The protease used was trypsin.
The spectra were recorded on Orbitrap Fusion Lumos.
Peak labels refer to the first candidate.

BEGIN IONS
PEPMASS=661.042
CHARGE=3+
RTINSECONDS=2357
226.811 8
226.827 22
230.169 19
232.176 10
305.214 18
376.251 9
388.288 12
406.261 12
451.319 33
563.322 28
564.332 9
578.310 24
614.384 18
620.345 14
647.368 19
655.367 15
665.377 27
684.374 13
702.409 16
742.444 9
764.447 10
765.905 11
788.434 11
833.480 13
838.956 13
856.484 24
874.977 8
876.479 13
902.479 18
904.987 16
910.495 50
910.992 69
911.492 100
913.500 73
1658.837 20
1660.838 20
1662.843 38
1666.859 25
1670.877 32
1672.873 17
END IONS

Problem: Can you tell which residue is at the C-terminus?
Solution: Lysine, written K.

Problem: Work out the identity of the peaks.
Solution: 305.21 tag ion, 406.26 b1, 451.32 y1, 563.32 b5++, 578.31 b3, 614.38 y2, 620.35 b6++, 655.37 parent-NH3+++, 684.37 b7++, 702.41 y6++, 742.44 y3, 765.91 b8++, 788.43 y8++, 856.48 y4

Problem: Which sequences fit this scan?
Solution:
1. [TMTpro]-TGDK[TMTpro]N[Deamidated]NQYK[TMTpro] [very strong]